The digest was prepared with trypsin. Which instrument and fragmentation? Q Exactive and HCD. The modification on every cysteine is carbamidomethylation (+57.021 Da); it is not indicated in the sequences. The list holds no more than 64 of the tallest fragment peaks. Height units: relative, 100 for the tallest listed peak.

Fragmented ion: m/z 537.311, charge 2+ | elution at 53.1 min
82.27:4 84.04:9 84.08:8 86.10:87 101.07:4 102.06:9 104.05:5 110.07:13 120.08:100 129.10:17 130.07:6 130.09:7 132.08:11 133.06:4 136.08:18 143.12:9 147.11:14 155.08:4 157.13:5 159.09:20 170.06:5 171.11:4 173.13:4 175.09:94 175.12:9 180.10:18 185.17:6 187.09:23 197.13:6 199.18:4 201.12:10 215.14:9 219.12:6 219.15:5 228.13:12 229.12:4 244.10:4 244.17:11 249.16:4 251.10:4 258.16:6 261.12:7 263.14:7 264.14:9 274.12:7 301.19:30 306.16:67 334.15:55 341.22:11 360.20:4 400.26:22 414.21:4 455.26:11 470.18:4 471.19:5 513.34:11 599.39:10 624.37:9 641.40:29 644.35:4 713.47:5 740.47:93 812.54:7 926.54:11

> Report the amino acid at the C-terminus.
Lysine, symbol K.

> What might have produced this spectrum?
1) FWVQIVGPK (99%)

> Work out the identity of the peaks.
m/z 84.04: immonium Q-NH3
m/z 84.08: immonium K-NH3
m/z 86.10: immonium L/I
m/z 101.07: immonium Q
m/z 120.08: immonium F
m/z 129.10: y1-H2O
m/z 130.09: y1-NH3
m/z 147.11: y1
m/z 155.08: int GP
m/z 159.09: immonium W
m/z 228.13: int VQ
m/z 244.17: y2
m/z 301.19: y3
m/z 306.16: a2
m/z 334.15: b2
m/z 341.22: int VQI
m/z 400.26: y4
m/z 414.21: int WVQ
m/z 455.26: y8-NH3++
m/z 513.34: y5
m/z 624.37: y6-NH3
m/z 641.40: y6
m/z 740.47: y7
m/z 926.54: y8

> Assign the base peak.
Assignment for m/z 120.08: immonium F, i.e. the immonium ion of phenylalanine.

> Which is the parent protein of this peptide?
Tudor domain-containing protein (PSYICH_LOCUS9944, A0A9P0GGM2), residues 251 to 259.